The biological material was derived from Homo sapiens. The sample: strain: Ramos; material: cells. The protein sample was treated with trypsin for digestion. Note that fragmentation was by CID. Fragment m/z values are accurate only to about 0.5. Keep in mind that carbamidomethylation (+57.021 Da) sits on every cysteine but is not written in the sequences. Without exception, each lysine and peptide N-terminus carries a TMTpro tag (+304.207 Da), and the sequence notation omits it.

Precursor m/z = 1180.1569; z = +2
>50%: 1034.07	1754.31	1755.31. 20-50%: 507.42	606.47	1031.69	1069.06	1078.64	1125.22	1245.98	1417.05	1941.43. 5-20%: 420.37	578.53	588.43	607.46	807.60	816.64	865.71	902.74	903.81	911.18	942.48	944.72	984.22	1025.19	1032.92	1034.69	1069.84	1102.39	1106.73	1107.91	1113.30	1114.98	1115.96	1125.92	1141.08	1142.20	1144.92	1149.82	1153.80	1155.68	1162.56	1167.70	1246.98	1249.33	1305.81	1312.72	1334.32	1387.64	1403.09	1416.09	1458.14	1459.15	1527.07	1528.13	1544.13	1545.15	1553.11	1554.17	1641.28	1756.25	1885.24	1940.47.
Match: DSVPIQGITLEEVSEIIGR - secure
Monoisotopic mass: 2358.2967 Da; Explained intensity: 24%; Species: Homo sapiens; Observed mass: 2358.299 Da; Residues the ladder does not order: P4-I5, G7-T9, E12-R19
Identified fragments:
- y16, 1754.31
- b3, 606.47
- y9, 1031.69
- b2, 507.42
- a3, 578.53
- b1, 420.37
- y8, 902.74
- b3-H2O, 588.43
- b3 M+1, 607.46
- b5, 816.64
- b6, 944.72
- y10, 1144.92
- y14-NH3, 1527.07